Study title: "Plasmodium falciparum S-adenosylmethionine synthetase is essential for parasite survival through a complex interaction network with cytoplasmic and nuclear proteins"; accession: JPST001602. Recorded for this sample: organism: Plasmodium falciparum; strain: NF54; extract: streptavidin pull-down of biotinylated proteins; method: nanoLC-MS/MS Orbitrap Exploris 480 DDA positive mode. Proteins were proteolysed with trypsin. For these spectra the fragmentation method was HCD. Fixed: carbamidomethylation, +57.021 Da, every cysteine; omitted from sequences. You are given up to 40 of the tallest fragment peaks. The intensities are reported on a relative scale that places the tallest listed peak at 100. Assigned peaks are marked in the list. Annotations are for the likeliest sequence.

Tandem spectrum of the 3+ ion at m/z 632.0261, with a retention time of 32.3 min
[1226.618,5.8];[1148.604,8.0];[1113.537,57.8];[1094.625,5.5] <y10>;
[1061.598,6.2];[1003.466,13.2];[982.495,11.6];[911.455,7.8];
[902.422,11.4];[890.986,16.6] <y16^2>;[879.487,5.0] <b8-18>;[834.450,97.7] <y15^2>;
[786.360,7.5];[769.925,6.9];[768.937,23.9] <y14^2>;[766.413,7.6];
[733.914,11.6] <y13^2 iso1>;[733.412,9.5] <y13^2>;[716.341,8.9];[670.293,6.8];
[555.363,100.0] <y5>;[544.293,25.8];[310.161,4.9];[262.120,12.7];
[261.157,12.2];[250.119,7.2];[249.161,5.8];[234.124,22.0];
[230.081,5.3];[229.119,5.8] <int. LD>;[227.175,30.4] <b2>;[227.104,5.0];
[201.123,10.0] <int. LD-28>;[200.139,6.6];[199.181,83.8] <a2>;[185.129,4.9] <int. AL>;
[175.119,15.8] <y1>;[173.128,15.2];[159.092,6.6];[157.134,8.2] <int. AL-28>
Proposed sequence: IIMATNRPDVLDPALVR - strong
Chemical formula: C83H144N24O24S; Matched intensity: 60%; Cleavages seen: 7 of 16; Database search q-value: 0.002; Order not shown by the fragments: T5-R7, P8-D12, P13-V16